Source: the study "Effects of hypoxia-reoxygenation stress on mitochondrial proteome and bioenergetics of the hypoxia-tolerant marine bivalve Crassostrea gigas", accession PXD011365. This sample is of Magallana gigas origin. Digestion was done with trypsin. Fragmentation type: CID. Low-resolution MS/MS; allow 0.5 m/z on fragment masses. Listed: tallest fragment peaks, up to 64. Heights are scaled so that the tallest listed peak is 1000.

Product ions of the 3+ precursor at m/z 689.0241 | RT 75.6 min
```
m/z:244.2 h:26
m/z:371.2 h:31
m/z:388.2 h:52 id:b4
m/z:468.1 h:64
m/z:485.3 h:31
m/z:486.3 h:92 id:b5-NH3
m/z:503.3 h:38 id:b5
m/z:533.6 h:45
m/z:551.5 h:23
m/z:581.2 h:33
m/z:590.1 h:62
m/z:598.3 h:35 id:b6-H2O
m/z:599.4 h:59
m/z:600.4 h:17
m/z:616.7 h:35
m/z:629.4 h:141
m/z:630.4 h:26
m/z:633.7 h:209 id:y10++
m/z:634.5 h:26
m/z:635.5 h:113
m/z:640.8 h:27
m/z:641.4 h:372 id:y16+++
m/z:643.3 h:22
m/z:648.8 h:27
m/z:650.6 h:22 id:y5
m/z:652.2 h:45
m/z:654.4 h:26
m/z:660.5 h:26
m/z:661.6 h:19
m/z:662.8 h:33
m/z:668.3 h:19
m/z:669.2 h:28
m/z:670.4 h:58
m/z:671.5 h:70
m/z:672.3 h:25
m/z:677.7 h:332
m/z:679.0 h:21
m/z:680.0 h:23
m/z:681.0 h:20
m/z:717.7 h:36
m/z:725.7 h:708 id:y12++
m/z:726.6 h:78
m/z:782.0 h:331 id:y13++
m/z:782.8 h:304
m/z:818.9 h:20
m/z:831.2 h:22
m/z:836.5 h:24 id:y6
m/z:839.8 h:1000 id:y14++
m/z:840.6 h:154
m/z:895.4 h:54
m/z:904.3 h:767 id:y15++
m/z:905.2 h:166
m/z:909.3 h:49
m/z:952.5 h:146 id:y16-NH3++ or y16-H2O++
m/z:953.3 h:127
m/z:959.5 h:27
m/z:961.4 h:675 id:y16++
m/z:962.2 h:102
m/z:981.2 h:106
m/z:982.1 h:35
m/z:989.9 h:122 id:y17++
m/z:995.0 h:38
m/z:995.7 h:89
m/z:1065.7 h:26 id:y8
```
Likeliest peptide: SGNEDLALSLTQWVFKEK - almost certain
Modifications: none
Molecular formula: C93H145N23O30
Calculated monoisotopic mass: 2064.0528 Da
Error: -1.1 ppm
Cleavages seen: 10 of 17
Measured neutral mass: 2064.050 Da